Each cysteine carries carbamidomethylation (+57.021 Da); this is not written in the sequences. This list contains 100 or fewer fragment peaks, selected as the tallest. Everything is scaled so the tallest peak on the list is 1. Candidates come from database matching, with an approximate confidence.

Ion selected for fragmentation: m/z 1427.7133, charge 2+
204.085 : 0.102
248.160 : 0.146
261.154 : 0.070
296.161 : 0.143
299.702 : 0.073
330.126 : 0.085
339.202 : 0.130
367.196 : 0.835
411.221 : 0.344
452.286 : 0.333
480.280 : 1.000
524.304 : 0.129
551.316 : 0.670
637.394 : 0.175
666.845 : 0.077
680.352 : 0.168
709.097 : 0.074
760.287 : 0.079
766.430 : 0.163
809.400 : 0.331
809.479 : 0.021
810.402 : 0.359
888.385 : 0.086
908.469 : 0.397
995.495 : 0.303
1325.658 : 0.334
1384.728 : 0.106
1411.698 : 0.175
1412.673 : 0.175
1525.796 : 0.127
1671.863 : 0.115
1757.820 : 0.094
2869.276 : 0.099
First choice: (-17.03)-QALAIAEEVSSTFLSGESDAVELLYTK 99%
Chemical formula: C127H200N28O46 | Monoisotopic mass: 2853.4172 Da | Precursor error: -1.8 ppm | Bonds covered: 15 of 26 | Protein match: ATP synthase gamma chain, chloroplastic (ATPC, Q41075) | Species: Phaeodactylum tricornutum | Measured neutral mass: 2853.412 Da | Order not shown by the fragments: Q1-L3, S11-T12, F13-L14, S15-V21, T26-K27
Interpreted peaks:
  248.160 y2
  296.161 b3
  330.126 int. AEE
  339.202 a4
  367.196 b4
  411.221 y3
  452.286 a5
  480.280 b5
  524.304 y4
  551.316 b6
  637.394 y5
  680.352 b7
  766.430 y6
  809.400 b8
  908.469 b9
  995.495 b10
  1411.698 y13
  1671.863 y15

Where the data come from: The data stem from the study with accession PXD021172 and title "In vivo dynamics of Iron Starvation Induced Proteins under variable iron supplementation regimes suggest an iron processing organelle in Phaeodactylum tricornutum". This one is from Phaeodactylum tricornutum. Cells grown in Mf medium, then 3 days iron-deficient ± 1 µM Ga(III)-DFCH; sonication with digitonin, acetone precipitation, trypsin digestion, ZipTip desalting; nanoLC C18 50 cm, 2 h gradient, Q Exactive Plus, HCD Top20 DDA. For digestion, trypsin was used. Spectra from Q Exactive Plus.